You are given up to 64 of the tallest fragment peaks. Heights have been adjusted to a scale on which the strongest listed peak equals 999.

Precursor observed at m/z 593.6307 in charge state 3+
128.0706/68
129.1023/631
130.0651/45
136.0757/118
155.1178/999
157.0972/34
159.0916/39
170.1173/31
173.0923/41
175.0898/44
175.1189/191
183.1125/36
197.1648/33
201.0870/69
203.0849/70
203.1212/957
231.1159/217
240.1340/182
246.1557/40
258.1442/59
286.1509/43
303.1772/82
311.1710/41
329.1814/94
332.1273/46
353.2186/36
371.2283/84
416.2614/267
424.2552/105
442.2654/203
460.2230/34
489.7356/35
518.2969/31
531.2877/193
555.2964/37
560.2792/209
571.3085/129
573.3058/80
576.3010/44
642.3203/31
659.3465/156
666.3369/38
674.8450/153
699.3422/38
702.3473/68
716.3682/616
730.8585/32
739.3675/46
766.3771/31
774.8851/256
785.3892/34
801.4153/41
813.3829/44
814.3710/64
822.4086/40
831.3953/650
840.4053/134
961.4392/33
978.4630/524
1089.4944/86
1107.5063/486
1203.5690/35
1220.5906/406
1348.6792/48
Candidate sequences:
#1 VMAEKLEFN(deam)GQDLQR: 0.99
Modifications: deamidation on N9
Monoisotopic mass: 1777.8669 Da
Matched intensity: 71%
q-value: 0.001
Neutral mass: 1777.870 Da
Interpreted peaks:
203.1212 a(2)
831.3953 y(7)
716.3682 y(6)
978.4630 y(8)
1107.5063 y(9)
1220.5906 y(10)
416.2614 y(3)
774.8851 y(13)++
231.1159 b(2)
442.2654 internal-AEKL
531.2877 y(4)
175.1189 y(1)
240.1340 internal-EK-H2O
659.3465 y(5)
674.8450 y(11)++
840.4053 y(14)++
329.1814 internal-AEK
1089.4944 y(9)-H2O
371.2283 internal-EKL
303.1772 y(2)
203.0849 internal-MA
201.0870 internal-AE
814.3710 y(7)-NH3
258.1442 internal-EK
1348.6792 y(11)
739.3675 y(12)++
332.1273 internal-MAE
813.3829 y(7)-H2O
175.0898 internal-MA-CO
286.1509 y(2)-NH3
173.0923 internal-AE-CO
311.1710 internal-AEK-H2O
801.4153 b(7)
699.3422 y(6)-NH3
666.3369 y(11)-NH3++
353.2186 internal-EKL-H2O
489.7356 y(8)++
1203.5690 y(10)-NH3
460.2230 internal-MAEK
961.4392 y(8)-NH3
730.8585 y(12)-NH3++
642.3203 y(5)-NH3
766.3771 y(13)-NH3++
518.2969 internal-KLEF

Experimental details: Cleavage enzyme: trypsin. Fragmentation was carried out by HCD, with Q Exactive HF as the instrument.